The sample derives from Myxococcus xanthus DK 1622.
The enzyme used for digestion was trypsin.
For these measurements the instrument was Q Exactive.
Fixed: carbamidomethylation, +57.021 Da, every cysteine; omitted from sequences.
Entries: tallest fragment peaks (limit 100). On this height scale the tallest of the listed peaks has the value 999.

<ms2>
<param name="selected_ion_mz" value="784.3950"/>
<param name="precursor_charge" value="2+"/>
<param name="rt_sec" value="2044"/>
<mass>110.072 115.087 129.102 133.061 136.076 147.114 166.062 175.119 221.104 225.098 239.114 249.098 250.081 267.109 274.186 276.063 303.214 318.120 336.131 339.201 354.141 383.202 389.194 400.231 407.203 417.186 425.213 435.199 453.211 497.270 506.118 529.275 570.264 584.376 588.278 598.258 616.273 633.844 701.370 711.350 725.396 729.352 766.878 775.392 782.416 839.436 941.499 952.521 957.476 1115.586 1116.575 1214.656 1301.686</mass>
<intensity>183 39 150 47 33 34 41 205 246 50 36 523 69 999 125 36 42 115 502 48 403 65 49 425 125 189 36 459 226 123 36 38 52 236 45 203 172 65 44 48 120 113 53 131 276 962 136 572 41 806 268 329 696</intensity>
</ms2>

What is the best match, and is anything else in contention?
{"EHSVYLGGPVEPQR": "99%"}

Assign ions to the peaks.
110.07 = immonium H | 136.08 = immonium Y | 175.12 = y1 | 225.10 = int HS | 239.11 = a2 | 249.10 = b2-H2O | 267.11 = b2 | 336.13 = b3-H2O | 354.14 = b3 | 383.20 = y3-NH3 | 400.23 = y3 | 425.21 = a4 | 435.20 = b4-H2O | 453.21 = b4 | 529.28 = y4 | 588.28 = a5 | 598.26 = b5-H2O | 616.27 = b5 | 711.35 = b6-H2O | 725.40 = y6 | 729.35 = b6 | 775.39 = precursor-H2O 2+ | 782.42 = y7 | 839.44 = y8 | 952.52 = y9 | 1115.59 = y10 | 1214.66 = y11 | 1301.69 = y12

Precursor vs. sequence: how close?
The expected m/z is 784.3968, making the error -2.3 ppm.